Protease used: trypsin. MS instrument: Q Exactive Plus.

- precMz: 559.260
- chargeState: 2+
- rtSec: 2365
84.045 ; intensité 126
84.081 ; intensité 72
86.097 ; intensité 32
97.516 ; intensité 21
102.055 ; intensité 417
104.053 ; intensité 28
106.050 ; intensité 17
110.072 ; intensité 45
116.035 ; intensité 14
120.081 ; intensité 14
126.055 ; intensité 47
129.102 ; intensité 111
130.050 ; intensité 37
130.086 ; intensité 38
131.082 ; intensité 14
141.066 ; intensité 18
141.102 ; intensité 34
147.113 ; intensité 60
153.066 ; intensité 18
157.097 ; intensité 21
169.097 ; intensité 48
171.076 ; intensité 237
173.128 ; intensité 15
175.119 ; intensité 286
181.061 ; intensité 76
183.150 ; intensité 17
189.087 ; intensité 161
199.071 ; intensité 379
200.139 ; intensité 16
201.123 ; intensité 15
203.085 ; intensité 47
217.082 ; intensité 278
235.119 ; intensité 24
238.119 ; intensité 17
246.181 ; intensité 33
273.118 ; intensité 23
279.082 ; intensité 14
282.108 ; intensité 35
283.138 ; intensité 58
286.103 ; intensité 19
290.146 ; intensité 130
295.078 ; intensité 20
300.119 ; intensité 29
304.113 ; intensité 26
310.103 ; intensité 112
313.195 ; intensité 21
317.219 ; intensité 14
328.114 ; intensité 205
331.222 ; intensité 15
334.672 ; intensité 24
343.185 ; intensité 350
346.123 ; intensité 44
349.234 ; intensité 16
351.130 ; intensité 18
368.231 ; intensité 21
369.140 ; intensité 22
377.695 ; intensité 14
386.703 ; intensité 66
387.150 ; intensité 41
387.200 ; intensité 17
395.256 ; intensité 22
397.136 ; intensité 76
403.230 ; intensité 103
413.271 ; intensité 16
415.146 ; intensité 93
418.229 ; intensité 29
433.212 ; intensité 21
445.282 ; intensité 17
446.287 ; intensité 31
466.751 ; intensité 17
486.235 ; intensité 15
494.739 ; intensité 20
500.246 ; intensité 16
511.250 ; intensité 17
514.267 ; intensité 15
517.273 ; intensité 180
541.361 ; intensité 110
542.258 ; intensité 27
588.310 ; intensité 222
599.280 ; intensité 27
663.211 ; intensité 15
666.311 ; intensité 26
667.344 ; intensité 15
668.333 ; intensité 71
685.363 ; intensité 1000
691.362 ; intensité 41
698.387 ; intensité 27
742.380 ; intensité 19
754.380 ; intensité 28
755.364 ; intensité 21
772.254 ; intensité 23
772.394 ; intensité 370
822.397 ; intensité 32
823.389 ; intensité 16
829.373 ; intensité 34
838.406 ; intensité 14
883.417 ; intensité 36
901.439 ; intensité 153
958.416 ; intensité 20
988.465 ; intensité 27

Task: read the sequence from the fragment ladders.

From precursor m/z 559.260 and charge 2+, the neutral mass comes to 1116.505 Da.

Beginning at water plus a proton (19.018), read the y ions from the C-terminus:
y1 175.119: +156.101 = R
y2 290.146: +115.027 = D
y3 403.230: +113.084 = L/I
y4 517.273: +114.043 = N
y5 588.310: +71.037 = A
y6 685.363: +97.053 = P
y7 772.394: +87.031 = S
y8 901.439: +129.045 = E
y9 988.465: +87.026 = S
What is left from the last y ion to MH+: 129.05 = E

b series | from N-terminus | start H+ (1.007):
b2 217.082: +216.075 = tentatively C + L/I, or D + T, or E + S, order unknown
b3 346.123: +129.041 = E

Matched to ESESPANIDR, 1116.505 Da calc. The mass differences alone cannot distinguish L from I.

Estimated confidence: firm, 99%
Fragment matches:
84.045	immonium E-H2O
86.097	immonium L/I
102.055	a1+
141.102	int PA-CO
169.097	int PA
175.119	y1+
189.087	a2+
199.071	b2-H2O+
217.082	b2+
273.118	y2-NH3+
283.138	int PAN
286.103	int SES-H2O
290.146	y2+
304.113	int SES
328.114	b3-H2O+
334.672	y6-NH3++
343.185	y6++
346.123	b3+
377.695	y7-H2O++
386.703	y7++
403.230	y3+
415.146	b4-H2O+
494.739	y9++
500.246	y4-NH3+
511.250	int PANID
517.273	y4+
588.310	y5+
668.333	y6-NH3+
685.363	y6+
754.380	y7-H2O+
755.364	y7-NH3+
772.394	y7+
901.439	y8+
988.465	y9+